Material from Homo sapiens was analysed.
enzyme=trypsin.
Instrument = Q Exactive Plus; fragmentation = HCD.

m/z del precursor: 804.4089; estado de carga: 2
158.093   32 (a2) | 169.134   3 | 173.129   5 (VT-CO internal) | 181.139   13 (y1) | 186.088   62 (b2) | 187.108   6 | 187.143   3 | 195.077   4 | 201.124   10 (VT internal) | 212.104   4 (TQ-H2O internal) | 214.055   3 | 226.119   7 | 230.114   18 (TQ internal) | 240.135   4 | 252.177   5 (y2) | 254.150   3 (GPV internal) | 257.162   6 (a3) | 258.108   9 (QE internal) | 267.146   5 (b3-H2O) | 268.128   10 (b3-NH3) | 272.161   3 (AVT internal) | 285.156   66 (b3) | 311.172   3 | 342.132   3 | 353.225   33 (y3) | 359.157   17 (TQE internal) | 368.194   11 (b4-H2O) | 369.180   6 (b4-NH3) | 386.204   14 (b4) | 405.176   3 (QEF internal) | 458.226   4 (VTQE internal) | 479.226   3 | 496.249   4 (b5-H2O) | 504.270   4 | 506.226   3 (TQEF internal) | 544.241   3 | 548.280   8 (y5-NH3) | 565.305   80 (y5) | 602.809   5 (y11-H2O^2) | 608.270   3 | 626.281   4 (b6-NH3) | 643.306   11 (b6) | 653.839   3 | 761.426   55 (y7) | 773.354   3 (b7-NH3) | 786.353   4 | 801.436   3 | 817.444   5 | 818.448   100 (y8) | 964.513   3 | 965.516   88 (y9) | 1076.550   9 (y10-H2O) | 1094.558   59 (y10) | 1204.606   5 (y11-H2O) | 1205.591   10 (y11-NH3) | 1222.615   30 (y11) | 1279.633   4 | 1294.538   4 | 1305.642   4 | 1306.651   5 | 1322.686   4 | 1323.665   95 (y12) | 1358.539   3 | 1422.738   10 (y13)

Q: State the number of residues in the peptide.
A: Peptide length = 15 residues.

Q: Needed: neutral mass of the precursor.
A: M = (m/z − 1.00728) × 2 = 1606.803 Da.

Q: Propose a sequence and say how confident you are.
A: {"NAVTQEFGPVPDTAR[Label:13C(6)]": "secure, 99%"}

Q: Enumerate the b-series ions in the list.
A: b2, b3, b4 and b6.

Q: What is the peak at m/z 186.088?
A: The m/z 186.088 peak is b2, meaning the first 2 residues (NA), charge 1+.

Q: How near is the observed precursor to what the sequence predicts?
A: Since the calculated m/z is 804.4096, the error works out to -0.9 ppm.